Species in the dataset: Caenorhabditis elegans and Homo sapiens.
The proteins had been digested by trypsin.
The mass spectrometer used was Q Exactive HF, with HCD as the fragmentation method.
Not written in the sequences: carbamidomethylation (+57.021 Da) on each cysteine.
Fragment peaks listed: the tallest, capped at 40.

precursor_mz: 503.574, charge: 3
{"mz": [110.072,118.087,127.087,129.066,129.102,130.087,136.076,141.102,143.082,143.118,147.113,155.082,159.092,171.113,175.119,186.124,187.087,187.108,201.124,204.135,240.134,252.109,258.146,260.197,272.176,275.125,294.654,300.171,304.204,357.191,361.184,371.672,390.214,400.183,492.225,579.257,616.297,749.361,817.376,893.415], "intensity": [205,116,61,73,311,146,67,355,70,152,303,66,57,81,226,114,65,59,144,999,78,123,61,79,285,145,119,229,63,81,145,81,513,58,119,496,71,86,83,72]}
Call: HHNGGIGSGISMGER (confident)
Theoretical neutral mass: 1507.6950 Da | Matched intensity: 31% | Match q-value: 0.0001 | Protein match: SXP/RAL-2 family protein Ani s 5-like cation-binding domain-containing protein (srlf-7, Q18577) | Residues: 214-228 | Species: Caenorhabditis elegans | Measured neutral mass: 1507.700 Da
Marked peaks: 579.257 -> y(5), 175.119 -> y(1), 110.072 -> H immonium, 275.125 -> b(2), 361.184 -> y(3), 252.109 -> b(5)²⁺, 492.225 -> y(4), 749.361 -> y(7), 817.376 -> b(9), 371.672 -> b(8)-H2O²⁺, 240.134 -> internal-IGS-H2O, 893.415 -> y(9), 616.297 -> b(6), 258.146 -> internal-IGS, 400.183 -> b(9)-H2O²⁺